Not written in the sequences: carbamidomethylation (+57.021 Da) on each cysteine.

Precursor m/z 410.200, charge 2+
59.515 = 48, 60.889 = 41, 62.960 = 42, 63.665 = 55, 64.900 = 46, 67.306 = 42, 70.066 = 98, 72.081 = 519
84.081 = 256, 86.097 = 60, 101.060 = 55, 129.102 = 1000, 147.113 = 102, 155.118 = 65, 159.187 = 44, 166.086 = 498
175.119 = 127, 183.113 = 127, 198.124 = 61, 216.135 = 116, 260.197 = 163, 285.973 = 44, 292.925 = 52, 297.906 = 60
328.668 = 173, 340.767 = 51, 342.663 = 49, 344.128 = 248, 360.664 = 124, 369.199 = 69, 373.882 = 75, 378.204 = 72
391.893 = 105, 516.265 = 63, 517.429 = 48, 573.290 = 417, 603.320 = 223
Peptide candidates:
1) VM(+15.99)GFGHR [99%]
Molecular formula: C35H54N12O9S
Matched intensity: 30%
Cleavages seen: 5 of 6
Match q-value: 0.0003
Protein match: Citrate synthase (BATR1942_12355, A0ABM5LZZ4)
Organism: Bacillus atrophaeus
Residues whose order the peaks leave open: G5-H6
What each peak is: y1 175.119 | y3 369.199 | y4 516.265 | y5 573.290 | y6^2 360.664 | y6-64^2 328.668 | b2-64 183.113 | immonium V 72.081

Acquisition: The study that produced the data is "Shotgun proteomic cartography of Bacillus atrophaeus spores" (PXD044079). Species sampled: Bacillus atrophaeus ATCC 9372. Sample conditions: strain: ATCC 9372; material: spores; extract: SDS-PAGE single band, trypsin digest. Protein digestion was performed with trypsin. The peptides were measured on Q Exactive HF.